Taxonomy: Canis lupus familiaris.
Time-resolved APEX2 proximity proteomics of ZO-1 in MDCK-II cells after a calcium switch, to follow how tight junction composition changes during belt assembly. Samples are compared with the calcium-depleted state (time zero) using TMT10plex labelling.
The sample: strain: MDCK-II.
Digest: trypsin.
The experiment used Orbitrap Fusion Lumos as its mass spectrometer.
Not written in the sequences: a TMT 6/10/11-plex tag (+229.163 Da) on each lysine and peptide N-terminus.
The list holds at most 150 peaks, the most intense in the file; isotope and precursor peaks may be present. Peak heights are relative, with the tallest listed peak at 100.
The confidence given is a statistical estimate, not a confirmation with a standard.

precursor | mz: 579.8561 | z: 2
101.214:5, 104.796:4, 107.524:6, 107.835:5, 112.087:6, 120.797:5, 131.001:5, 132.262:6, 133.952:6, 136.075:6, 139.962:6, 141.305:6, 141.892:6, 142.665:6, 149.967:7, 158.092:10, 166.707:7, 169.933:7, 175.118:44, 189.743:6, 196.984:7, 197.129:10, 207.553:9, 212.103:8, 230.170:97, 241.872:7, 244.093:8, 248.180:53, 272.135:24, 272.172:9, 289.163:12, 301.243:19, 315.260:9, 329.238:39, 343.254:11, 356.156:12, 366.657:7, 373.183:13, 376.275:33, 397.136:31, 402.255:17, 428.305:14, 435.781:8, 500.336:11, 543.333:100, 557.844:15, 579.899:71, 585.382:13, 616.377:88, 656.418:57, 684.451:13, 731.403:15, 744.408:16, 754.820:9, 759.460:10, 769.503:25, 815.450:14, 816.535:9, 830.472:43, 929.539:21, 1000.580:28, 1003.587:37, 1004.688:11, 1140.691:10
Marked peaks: 175.118 is y1 +R, 289.163 is y2 +N, 616.377 is y5 +LLT, 731.403 is y6 +D, 830.472 is y7 +V, 329.238 is b1 +V, 428.305 is b2 +V, 543.333 is b3 +D, 656.418 is b4 +L, 769.503 is b5 +L, 158.092 is y1-NH3, 272.135 is y2-NH3, 373.183 is y3-NH3, 301.243 is a1, 112.087 is imm(R-NH3), 230.170 is whole tag
Interpretation: VVDLLTNR
P(correct): 99%
Mods: only the fixed ones
Molecular formula: C48[13C]4H92N13[15N]O15
Error: +0.5 ppm
Bond coverage: 7 of 7
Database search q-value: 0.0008
Source protein: Rho GTPase-activating protein 21 (ARHGAP21, A0A8C0Q486)
Species: Canis lupus
Neutral mass: 1157.698 Da